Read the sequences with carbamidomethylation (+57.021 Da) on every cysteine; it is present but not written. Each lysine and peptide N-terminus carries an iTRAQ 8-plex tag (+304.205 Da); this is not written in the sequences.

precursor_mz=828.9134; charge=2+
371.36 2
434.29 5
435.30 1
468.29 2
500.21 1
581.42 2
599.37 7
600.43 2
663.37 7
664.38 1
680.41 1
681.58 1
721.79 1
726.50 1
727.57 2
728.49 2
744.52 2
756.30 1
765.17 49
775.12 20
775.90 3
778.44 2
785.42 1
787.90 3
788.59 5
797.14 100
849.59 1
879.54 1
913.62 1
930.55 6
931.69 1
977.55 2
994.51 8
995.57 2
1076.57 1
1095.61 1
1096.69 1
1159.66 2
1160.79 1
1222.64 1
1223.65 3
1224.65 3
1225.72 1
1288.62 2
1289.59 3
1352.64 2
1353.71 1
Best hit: EM(ox)VQADVELM(ox)R
Posterior probability: 90%
Mods: oxidation on M2 and oxidation on M10
Elemental formula: C61[13C]7H117N18[15N]O24S2
Theoretical neutral mass: 1655.8165 Da
Share of listed intensity explained: 11%
From protein: GDP-mannose 4,6 dehydratase (Gmds, F7FFK9)
Order taken from the database: V3-A5, V7-E8, L9-R11
Marked peaks: 434.29 (b1); 581.42 (b2); 663.37 (y5); 664.38 (y5 13C); 879.54 (b5); 994.51 (b6); 995.57 (b6 13C); 1222.64 (b8); 1223.65 (y10)

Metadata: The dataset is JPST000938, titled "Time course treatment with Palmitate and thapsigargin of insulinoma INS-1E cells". The biological material was derived from Rattus rattus. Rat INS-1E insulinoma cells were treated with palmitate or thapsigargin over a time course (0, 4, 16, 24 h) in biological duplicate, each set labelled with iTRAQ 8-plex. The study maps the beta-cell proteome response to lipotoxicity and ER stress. Recorded for this sample: material: INS-1E insulinoma cells; strain: INS-1E. Proteins were proteolysed with trypsin. Fragment spectra were generated by CID and measured on LTQ Orbitrap Velos. Low-resolution MS/MS; allow 0.5 m/z on fragment masses.